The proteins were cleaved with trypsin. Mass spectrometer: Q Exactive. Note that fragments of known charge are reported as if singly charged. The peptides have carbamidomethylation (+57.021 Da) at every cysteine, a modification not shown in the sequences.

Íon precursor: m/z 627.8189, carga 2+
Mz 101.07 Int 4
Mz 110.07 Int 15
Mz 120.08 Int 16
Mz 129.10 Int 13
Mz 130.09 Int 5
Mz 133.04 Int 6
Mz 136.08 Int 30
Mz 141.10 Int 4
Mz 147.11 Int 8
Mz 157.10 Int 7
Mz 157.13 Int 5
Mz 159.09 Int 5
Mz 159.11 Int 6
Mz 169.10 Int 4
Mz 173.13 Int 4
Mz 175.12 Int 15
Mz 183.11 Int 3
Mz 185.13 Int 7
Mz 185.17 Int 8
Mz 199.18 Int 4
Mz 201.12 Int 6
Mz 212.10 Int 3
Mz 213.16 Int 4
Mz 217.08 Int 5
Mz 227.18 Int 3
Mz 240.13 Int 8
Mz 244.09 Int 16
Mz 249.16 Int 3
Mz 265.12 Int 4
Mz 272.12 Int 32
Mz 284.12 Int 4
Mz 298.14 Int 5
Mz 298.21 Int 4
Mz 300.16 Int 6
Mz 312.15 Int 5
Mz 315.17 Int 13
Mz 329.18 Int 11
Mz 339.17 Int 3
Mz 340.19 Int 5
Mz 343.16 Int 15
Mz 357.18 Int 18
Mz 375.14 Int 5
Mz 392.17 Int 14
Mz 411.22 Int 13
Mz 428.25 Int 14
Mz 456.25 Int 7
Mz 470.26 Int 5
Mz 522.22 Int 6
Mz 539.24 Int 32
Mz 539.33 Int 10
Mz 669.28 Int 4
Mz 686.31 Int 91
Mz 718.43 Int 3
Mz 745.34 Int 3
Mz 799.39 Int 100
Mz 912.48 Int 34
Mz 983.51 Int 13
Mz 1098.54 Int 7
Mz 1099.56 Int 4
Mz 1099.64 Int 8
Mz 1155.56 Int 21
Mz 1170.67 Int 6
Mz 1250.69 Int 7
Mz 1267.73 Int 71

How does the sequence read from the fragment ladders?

The 2+ precursor ion, m/z 627.8189, has neutral mass 1253.623 Da.

y ions: C-terminus first, starting mass water plus a proton (19.018):
y1 175.12: +156.10 = R
y3 392.17: +217.05 = a gap that fits C(+57.02) + G (order open)
y4 539.24: +147.07 = F
y5 686.31: +147.07 = F
y6 799.39: +113.08 = L/I
y7 912.48: +113.09 = L/I
y8 983.51: +71.03 = A
y9 1098.54: +115.03 = D
y10 1155.56: +57.02 = G
Taking the last y ion from MH+ leaves 99.07 = V

b ladder as read from the N-terminus, with a proton (1.007) as the base:
b? 157.10: +156.09 = a gap that fits R, or G + V (order open)
b? 272.12: +115.02 = D
b? 343.16: +71.04 = A
b? 456.25: +113.09 = L/I

The steps fix VGDALLFF<gap 217.05>R, where a mass stands for residues that they leave open. Leu and Ile weigh the same, so both are written L.

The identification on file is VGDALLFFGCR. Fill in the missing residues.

217.05 = GC(cam) (calculated 217.052)
The whole peptide comes to 1253.623 Da, against 1253.623 measured.

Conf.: 0.99
Peak annotations:
  120.08 immonium F
  129.10 a(2)+
  133.04 immonium C(cam)
  157.10 b(2)+
  157.13 internal-AL-CO
  175.12 y(1)+
  185.13 internal-AL
  199.18 internal-LL-CO
  227.18 internal-LL
  244.09 internal-GDA
  272.12 b(3)+
  298.21 internal-ALL
  300.16 internal-DAL
  315.17 a(4)+
  343.16 b(4)+
  357.18 internal-GDAL
  375.14 y(3)-NH3+
  392.17 y(3)+
  428.25 a(5)+
  456.25 b(5)+
  522.22 y(4)-NH3+
  539.24 y(4)+
  669.28 y(5)-NH3+
  686.31 y(5)+
  799.39 y(6)+
  912.48 y(7)+
  983.51 y(8)+
  1098.54 y(9)+
  1155.56 y(10)+